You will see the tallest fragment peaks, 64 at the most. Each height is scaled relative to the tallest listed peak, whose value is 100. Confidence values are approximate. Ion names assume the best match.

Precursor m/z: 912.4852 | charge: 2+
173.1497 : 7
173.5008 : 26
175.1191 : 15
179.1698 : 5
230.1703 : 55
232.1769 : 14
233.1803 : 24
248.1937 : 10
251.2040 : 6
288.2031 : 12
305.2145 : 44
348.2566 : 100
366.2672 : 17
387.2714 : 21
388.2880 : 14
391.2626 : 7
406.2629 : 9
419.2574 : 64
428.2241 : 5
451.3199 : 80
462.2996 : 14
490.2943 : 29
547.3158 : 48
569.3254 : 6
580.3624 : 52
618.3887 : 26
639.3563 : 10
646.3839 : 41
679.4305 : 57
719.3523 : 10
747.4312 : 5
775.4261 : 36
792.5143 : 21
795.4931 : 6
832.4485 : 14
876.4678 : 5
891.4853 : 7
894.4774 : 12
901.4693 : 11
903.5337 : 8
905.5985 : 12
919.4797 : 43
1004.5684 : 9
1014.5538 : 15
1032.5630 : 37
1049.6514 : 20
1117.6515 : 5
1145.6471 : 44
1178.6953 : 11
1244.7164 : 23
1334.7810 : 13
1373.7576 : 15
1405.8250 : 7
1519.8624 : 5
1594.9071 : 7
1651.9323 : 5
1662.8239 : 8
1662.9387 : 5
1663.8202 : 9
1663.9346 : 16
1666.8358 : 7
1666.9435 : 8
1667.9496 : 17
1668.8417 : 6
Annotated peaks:
305.2145  whole tag
387.2714  y3
175.1191  y1
288.2031  y2
719.3523  b9(2+)
639.3563  y5
406.2629  b1
569.3254  b2
795.4931  b4
Possible identities:
1. (tmtpro)-TYILTC(cam)EHDVLR	probable
Chemical formula: C74[13C]7H131N19[15N]2O24S
Theoretical neutral mass: 1822.9572 Da
Cleavages seen: 7 of 11
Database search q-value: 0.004
Neutral mass: 1822.956 Da
Further peaks fit a co-eluting peptide: (tmtpro)-NAGVEGSLIVEK(tmtpro)/2 at m/z 912.54, with y1 451.3199, b2 490.2943, b3 547.3158, y2 580.3624, b4 646.3839, y3 679.4305, b5 775.4261, y4 792.5143, b6 832.4485, y5 905.5985, b7 919.4797, b8 1032.5630, y7 1049.6514, b9 1145.6471, y8 1178.6953, b10 1244.7164, y10 1334.7810, b11 1373.7576, y11 1405.8250

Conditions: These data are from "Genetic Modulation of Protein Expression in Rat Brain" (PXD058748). This sample is of Rattus norvegicus origin. Recorded for this sample: material: whole brain. The sample was digested using trypsin. Instrument: Orbitrap Fusion, HCD.